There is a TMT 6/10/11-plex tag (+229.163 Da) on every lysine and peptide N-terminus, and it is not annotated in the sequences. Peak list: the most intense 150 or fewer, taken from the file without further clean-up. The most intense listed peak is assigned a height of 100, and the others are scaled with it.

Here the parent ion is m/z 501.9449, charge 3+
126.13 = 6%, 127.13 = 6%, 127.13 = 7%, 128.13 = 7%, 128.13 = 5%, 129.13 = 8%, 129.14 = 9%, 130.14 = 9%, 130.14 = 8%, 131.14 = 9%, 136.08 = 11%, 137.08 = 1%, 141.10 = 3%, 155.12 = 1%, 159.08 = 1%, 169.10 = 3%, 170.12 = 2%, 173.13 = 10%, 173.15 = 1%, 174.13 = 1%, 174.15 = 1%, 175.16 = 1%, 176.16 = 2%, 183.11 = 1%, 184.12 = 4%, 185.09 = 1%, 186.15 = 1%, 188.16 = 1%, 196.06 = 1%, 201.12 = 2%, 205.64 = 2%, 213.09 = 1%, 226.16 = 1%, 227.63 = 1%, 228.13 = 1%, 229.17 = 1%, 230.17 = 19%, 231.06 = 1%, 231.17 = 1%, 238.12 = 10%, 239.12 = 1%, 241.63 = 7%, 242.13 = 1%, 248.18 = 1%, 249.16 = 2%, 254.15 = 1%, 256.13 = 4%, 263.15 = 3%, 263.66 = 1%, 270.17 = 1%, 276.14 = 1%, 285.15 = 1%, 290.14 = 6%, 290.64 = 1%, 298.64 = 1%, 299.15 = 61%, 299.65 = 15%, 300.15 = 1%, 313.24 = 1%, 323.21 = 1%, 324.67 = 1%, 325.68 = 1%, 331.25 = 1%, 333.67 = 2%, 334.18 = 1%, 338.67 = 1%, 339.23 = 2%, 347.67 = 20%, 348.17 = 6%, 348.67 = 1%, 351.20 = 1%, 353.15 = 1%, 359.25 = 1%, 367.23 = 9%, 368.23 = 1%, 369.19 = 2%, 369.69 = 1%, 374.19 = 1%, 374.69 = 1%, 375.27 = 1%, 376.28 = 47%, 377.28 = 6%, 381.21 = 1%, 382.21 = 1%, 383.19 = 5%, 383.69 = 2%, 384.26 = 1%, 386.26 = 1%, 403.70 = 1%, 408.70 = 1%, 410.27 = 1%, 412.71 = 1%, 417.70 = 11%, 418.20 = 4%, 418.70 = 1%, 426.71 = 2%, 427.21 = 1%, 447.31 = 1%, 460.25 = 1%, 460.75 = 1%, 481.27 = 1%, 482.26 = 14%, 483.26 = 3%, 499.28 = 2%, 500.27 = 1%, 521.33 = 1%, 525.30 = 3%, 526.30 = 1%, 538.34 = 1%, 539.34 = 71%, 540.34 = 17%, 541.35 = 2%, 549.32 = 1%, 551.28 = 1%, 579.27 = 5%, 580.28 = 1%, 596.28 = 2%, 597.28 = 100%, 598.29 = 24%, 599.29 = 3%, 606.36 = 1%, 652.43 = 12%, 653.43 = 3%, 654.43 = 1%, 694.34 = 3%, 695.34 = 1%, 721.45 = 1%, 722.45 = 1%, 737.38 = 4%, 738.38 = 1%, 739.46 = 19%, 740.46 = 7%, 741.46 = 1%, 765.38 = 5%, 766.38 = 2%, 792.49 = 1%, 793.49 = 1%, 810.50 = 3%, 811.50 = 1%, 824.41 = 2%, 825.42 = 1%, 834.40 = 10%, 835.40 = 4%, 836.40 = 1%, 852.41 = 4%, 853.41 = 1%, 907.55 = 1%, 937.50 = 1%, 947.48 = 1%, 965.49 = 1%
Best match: HDDPASLYK (confidence 0.99)
Monoisotopic mass: 1502.8135 Da
Error: -0.4 ppm
Intensity explained: 93%
Cleavages seen: 8 of 8
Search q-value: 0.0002
Taxon: Drosophila melanogaster
Peak identities:
* 126.13 = reporter ion
* 127.13 = reporter ion
* 127.13 = reporter ion
* 128.13 = reporter ion
* 128.13 = reporter ion
* 129.13 = reporter ion
* 129.14 = reporter ion
* 130.14 = reporter ion
* 130.14 = reporter ion
* 131.14 = reporter ion
* 136.08 = imm Y
* 137.08 = imm Y M+1
* 141.10 = PA-CO internal
* 159.08 = AS internal
* 169.10 = PA internal
* 173.13 = SL-CO internal
* 174.13 = SL-CO internal M+1
* 183.11 = SL-H2O internal
* 184.12 = b_1^2+
* 185.09 = DP-CO internal
* 201.12 = SL internal
* 213.09 = DP internal
* 230.17 = whole tag
* 231.06 = DD internal
* 231.17 = whole tag M+1
* 238.12 = PAS-H2O internal
* 239.12 = PAS-H2O internal M+1
* 241.63 = b_2^2+
* 242.13 = b_2^2+ M+1
* 256.13 = PAS internal
* 270.17 = y_2^2+
* 290.14 = b_3-H2O^2+
* 290.64 = b_3-H2O^2+ M+1
* 299.15 = b_3^2+
* 299.65 = b_3^2+ M+1
* 300.15 = b_3^2+ M+2
* 338.67 = b_4-H2O^2+
* 339.23 = a_1
* 347.67 = b_4^2+
* 348.17 = b_4^2+ M+1
* 348.67 = b_4^2+ M+2
* 359.25 = y_1-NH3
* 367.23 = b_1
* 368.23 = b_1 M+1
* 374.19 = b_5-H2O^2+
* 374.69 = b_5-H2O^2+ M+1
* 376.28 = y_1
* 377.28 = y_1 M+1
* 383.19 = b_5^2+
* 383.69 = b_5^2+ M+1
* 417.70 = b_6-H2O^2+
* 418.20 = b_6-H2O^2+ M+1
* 418.70 = b_6-H2O^2+ M+2
* 426.71 = b_6^2+
* 427.21 = b_6^2+ M+1
* 482.26 = b_2
* 483.26 = b_2 M+1
* 521.33 = y_2-H2O
* 539.34 = y_2
* 540.34 = y_2 M+1
* 541.35 = y_2 M+2
* 579.27 = b_3-H2O
* 580.28 = b_3-H2O M+1
* 597.28 = b_3
* 598.29 = b_3 M+1
* 599.29 = b_3 M+2
* 652.43 = y_3
* 653.43 = y_3 M+1
* 654.43 = y_3 M+2
* 694.34 = b_4
* 695.34 = b_4 M+1
* 721.45 = y_4-H2O
* 722.45 = y_4-H2O M+1
* 737.38 = a_5
* 738.38 = a_5 M+1
* 739.46 = y_4
* 740.46 = y_4 M+1
* 741.46 = y_4 M+2
* 765.38 = b_5
* 766.38 = b_5 M+1
* 792.49 = y_5-H2O
* 793.49 = y_5-H2O M+1
* 810.50 = y_5
* 811.50 = y_5 M+1
* 824.41 = a_6
* 825.42 = a_6 M+1
* 834.40 = b_6-H2O
* 835.40 = b_6-H2O M+1
* 836.40 = b_6-H2O M+2
* 852.41 = b_6
* 853.41 = b_6 M+1
* 907.55 = y_6
* 937.50 = a_7
* 947.48 = b_7-H2O
* 965.49 = b_7

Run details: Species sampled: Drosophila melanogaster. The sample: run type: fraction series; strain: w1118; material: thorax (skeletal muscle), male; mixed conditions: age 1 week and 8 weeks; fraction: 8. The proteins had been digested by trypsin. Mass spectrometer: Orbitrap Fusion. Fragmentation method: HCD.